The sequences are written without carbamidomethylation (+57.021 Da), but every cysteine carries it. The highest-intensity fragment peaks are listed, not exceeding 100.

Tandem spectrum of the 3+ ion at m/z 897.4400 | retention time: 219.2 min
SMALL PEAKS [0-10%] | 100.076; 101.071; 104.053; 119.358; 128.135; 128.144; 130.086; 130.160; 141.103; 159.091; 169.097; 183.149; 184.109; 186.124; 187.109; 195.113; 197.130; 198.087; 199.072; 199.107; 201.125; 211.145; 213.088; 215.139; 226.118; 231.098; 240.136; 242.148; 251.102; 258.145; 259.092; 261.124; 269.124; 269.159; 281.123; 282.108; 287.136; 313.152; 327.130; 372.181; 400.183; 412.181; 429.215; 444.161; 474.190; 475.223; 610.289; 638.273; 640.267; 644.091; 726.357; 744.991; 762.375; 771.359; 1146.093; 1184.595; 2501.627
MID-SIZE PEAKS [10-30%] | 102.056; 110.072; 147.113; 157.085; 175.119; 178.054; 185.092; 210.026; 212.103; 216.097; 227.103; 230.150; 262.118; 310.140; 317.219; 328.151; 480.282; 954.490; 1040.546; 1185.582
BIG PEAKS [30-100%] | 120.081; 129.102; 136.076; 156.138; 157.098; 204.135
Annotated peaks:
y1 +K: 147.113
y2 +G: 204.135
y3 +I: 317.219
y4 +Y: 480.282
y8: 954.490
y10 +ET: 1184.595
b2 +SP: 185.092
b4 +NT: 400.183
b7 +EEI: 771.359
y1-H2O: 129.102
y1-NH3: 130.086
y2-H2O: 186.124
y2-NH3: 187.109
b3-H2O: 281.123
b3-NH3: 282.108
a2: 157.098
internal ETP-H2O: 310.140
internal PNT: 313.152
internal ETP: 328.151
Imm-E: 102.056
Imm-M: 104.053
Imm-F: 120.081
Imm-Y: 136.076
Proposed sequence: SPNTEEIFNMLTKETPETFYIGK as its M+1 isotope (probable)
Modifications: none
Molecular formula: C121H185N27O40S
Calculated monoisotopic mass: 2688.2993 Da
Intensity explained: 52%
Source protein: Transcription elongation factor SPT6 (SUPT6H, Q7KZ85)
Residues: 1143-1165
Neutral mass: 2689.298 Da (M+1 peak)
Order taken from the database: S1-P2, N3-T4, E5-I7, F8-K13, E14-T15, P16-F19

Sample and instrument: Taxon: Homo sapiens. Proteins were cut into peptides with trypsin. Fragmentation by HCD.